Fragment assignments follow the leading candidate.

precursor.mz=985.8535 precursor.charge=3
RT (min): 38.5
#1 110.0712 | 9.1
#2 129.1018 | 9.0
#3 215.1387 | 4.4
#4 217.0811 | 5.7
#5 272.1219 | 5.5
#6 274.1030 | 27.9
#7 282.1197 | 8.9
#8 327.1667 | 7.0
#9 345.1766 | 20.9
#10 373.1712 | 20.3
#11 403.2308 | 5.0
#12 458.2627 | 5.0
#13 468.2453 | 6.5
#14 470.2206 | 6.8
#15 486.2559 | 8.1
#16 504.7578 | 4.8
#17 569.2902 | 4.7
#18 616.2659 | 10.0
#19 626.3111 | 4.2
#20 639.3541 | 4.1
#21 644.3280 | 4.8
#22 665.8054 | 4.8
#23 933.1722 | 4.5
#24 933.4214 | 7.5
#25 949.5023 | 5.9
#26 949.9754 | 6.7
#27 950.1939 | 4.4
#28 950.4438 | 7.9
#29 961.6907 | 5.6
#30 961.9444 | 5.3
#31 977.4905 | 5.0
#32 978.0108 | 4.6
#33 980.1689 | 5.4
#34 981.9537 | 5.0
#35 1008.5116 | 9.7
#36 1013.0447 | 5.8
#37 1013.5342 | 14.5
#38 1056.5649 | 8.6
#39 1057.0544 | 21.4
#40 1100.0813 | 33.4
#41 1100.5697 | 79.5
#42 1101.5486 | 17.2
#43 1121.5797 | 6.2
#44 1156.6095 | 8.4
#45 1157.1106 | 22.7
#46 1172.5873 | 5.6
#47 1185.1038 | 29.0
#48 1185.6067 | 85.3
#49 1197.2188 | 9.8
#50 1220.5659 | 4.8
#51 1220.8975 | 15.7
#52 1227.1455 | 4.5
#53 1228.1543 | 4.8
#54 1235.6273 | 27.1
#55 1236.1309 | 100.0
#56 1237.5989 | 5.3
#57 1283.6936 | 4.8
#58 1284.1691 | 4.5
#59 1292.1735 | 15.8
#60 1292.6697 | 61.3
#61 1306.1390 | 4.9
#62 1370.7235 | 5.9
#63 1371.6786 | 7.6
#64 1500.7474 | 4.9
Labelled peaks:
1056.5649: y9
1283.6936: y11 +QV
1013.0447: y19^2+
1100.0813: y21^2+ +SS
1156.6095: y22^2+ +I
1185.1038: y23^2+ +G
1235.6273: y24^2+ +T
1292.1735: y25^2+ +L
217.0811: b2 +TD
274.1030: b3 +G
373.1712: b4 +V
486.2559: b5 +L
644.3280: b7 +TG
1500.7474: b16
129.1018: y1-18
1227.1455: y24-17^2+
468.2453: b5-18
569.2902: b6-18
626.3111: b7-18
345.1766: a4
458.2627: a5
980.1689: precursor-17^3+
272.1219: int. DGV
1157.1106: y22^2+ 13C
Best candidate: TDGVLTGISSGAALWAATQVARRPENEGK (0.90)
Modifications: none | Chemical formula: C126H207N39O43 | Explained intensity: 33% | Source protein: Cysteine synthase (Amuc_2014, B2UP53) | Protein positions: 260-288 | Precursor neutral mass: 2954.539 Da | Order not shown by the fragments: T1-D2, G11-A16, A17-T18, Q19-V20, A21-K29

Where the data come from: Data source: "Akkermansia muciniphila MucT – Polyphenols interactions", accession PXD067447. The sample was taken from Akkermansia muciniphila ATCC BAA-835. Sample conditions: strain: MucT (ATCC BAA-835); material: cells; medium: basal medium; treatment: vehicle control; time: 12 h. Protease used: trypsin. Fragment spectra were generated by HCD and measured on Orbitrap Exploris 480.